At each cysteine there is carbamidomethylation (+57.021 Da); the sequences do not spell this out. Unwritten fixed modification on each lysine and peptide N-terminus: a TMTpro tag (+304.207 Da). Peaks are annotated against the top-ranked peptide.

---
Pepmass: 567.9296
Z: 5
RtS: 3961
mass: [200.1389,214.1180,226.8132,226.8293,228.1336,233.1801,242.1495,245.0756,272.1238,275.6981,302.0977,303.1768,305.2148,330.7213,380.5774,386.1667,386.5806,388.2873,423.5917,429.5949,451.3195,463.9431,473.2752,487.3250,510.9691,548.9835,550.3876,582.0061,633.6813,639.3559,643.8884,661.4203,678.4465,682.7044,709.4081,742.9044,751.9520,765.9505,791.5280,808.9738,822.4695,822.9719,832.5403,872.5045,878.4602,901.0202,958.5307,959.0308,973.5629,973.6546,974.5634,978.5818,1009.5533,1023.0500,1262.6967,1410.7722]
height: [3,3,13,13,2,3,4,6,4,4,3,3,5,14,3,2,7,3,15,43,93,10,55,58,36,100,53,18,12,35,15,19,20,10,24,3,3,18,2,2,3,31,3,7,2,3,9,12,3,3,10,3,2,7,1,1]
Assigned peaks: [(200.1389, "int LN-CO"), (214.1180, "int NV"), (228.1336, "int LN"), (242.1495, "int IQ"), (245.0756, "int DE"), (272.1238, "int VGD"), (275.6981, "y2++"), (302.0977, "int GDE"), (305.2148, "cleaved tag"), (386.1667, "int NVGD"), (386.5806, "b5+++"), (429.5949, "b6+++"), (451.3195, "y1"), (473.2752, "b7+++"), (487.3250, "b3++"), (510.9691, "b8+++"), (548.9835, "b9+++"), (550.3876, "y2"), (582.0061, "b10+++"), (639.3559, "b12+++"), (643.8884, "b6++"), (661.4203, "y3-NH3"), (678.4465, "y3"), (709.4081, "b7++"), (765.9505, "b8++"), (791.5280, "y4"), (822.9719, "b9++"), (872.5045, "b10++"), (901.0202, "b11++"), (958.5307, "b12++"), (959.0308, "b12++ M+1"), (1023.0500, "b13++")]
Assignment: VKHPSEMLNVGDEIQVK
Reliability: 99%
Mods: only the fixed ones
Molecular formula: C107[13C]21H214N26[15N]6O36S
Monoisotopic mass: 2834.6146 Da
Error: -1.0 ppm
Intensity explained: 84%
Backbone bonds with an ion: 13 of 16
Protein match: Small ribosomal subunit protein bS1 (rpsA, Q6MP05)
Residues whose order the peaks leave open: V1-H3, P4-S5

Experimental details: Material from Bdellovibrio bacteriovorus HD100 was analysed. The sample: strain: HD100 and K-12 MG1655; material: cell pellet; genotype: wild type; medium: Ca/HEPES buffer. Proteolysis was carried out with trypsin. MS instrument: Orbitrap Fusion Lumos.